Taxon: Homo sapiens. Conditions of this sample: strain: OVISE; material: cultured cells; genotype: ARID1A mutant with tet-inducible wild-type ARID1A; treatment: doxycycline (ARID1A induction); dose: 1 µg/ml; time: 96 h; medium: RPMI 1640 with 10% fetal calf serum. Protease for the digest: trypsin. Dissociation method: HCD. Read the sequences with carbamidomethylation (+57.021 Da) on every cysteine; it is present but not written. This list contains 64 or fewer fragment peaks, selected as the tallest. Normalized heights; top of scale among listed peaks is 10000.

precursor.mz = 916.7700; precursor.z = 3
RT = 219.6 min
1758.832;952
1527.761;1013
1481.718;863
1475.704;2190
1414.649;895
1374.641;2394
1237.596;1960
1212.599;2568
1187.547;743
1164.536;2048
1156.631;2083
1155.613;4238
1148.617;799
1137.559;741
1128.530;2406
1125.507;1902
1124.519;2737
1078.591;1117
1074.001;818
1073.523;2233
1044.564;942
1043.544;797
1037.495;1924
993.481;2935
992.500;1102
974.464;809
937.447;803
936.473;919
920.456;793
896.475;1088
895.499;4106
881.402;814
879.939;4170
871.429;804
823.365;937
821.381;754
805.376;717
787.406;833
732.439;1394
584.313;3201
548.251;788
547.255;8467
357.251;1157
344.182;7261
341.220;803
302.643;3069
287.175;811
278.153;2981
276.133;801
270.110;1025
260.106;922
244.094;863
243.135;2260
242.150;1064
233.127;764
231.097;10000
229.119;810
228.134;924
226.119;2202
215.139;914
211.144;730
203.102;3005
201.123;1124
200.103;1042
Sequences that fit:
#1 TELMQ[Deamidated]ASLDPSVTHLMGLFEPGDMK - 65%
#2 TELMQASLDPSVTHLMGLFEPGDMK picked at isotope +1 - 35%
The 1 Da shift has two readings: isotope or deamidation.
Protein match: Alkaline phosphatase, placental type (ALPP, P05187); Location: 273-297; Species: Homo sapiens
Peak labels (first sequence): 201.123 [SL internal], 203.102 [a2], 215.139 [EL-CO internal], 229.119 [LD internal], 231.097 [b2], 243.135 [EL internal], 270.110 [PGD internal], 278.153 [y2], 344.182 [b3], 547.255 [y5], 823.365 [y7], 871.429 [y16-NH3++], 879.939 [y16++], 937.447 [y17++], 993.481 [y9], 1037.495 [y19++], 1124.519 [y10], 1128.530 [y21-H2O++], 1137.559 [y21++], 1237.596 [y11], 1374.641 [b13], 1475.704 [y13], 1758.832 [y16]